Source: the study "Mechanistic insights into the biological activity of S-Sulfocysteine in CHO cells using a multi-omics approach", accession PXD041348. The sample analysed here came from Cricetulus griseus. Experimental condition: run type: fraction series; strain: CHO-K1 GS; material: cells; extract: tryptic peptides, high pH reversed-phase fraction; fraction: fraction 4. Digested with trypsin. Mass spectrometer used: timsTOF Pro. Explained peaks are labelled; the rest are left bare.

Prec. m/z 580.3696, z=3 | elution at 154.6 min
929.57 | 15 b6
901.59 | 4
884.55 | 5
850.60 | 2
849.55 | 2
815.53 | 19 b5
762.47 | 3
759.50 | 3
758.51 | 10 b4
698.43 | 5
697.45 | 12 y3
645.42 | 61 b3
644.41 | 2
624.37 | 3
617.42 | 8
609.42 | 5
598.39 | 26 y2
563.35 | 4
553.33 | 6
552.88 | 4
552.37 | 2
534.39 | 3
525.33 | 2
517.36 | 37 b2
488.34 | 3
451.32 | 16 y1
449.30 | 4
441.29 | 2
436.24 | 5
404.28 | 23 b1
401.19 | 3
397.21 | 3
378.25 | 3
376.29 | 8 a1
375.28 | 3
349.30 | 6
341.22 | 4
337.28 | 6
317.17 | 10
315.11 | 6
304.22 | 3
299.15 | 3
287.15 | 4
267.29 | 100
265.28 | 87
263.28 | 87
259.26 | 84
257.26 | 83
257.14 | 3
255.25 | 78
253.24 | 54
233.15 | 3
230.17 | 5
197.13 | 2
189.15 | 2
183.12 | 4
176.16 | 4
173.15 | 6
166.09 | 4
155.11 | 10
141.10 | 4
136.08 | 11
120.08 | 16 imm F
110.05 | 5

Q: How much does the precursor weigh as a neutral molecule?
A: The m/z less the proton mass (1.00728), all multiplied by 3, is 1738.087 Da.

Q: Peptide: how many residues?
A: Peptide length = 10 residues.

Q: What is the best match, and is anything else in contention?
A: (tmtpro)-VLQLGNIVFK(tmtpro)
Confidence in the match: 0.99
Close rivals: none

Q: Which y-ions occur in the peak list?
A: y1, y2 and y3.

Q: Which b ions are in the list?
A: b1, b2, b3, b4, b5 and b6.

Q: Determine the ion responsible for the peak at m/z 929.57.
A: The peak at m/z 929.57 comes from b6, that is, the first 6 residues (VLQLGN), charge 1+.

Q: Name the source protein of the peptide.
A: Myosin-9 (H671_2g5970, A0A061IEH1), residues 346 to 355; the same sequence is also encoded elsewhere (other genes: 6).